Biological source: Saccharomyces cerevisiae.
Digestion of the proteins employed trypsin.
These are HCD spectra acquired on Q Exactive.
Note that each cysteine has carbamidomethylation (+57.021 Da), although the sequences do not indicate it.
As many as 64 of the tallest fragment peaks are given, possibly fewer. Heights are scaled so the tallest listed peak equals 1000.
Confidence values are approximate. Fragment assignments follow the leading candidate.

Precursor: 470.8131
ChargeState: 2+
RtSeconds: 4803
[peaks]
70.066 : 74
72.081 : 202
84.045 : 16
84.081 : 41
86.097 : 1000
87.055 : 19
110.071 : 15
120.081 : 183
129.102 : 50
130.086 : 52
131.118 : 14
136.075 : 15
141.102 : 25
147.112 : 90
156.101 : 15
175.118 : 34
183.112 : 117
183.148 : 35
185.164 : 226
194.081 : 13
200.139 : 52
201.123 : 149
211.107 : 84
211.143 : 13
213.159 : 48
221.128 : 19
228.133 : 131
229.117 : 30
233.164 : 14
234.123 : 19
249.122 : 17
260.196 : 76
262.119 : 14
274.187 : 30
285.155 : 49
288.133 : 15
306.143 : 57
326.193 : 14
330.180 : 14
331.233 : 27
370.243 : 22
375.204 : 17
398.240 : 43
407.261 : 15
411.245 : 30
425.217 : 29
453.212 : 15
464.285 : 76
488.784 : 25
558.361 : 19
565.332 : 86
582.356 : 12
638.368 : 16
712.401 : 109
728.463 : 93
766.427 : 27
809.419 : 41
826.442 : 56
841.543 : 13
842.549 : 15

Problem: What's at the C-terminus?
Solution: That is lysine (K).

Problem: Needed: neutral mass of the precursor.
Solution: 939.612 Da, found by subtracting 1.00728 from the m/z and multiplying the difference by 2.

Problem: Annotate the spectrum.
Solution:
y1	147.112
y3	331.233
y5	558.361
y7	728.463
y8	841.543
b2	213.159
y1-H2O	129.102
y1-NH3	130.086
y2-H2O	200.139
y2-NH3	201.123
a2	185.164
int GIN	285.155
int LGIN	398.240
immonium V	72.081
immonium K-NH3	84.081
immonium L/I	86.097
immonium N	87.055

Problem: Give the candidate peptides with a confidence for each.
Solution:
1) VLGINILAK 98%
Probably co-isolated: LNFTGFIK (2+), giving b2 228.133, y2 260.196, b3 375.204, y3 407.261, y4 464.285, y5 565.332, y6 712.401, y7 826.442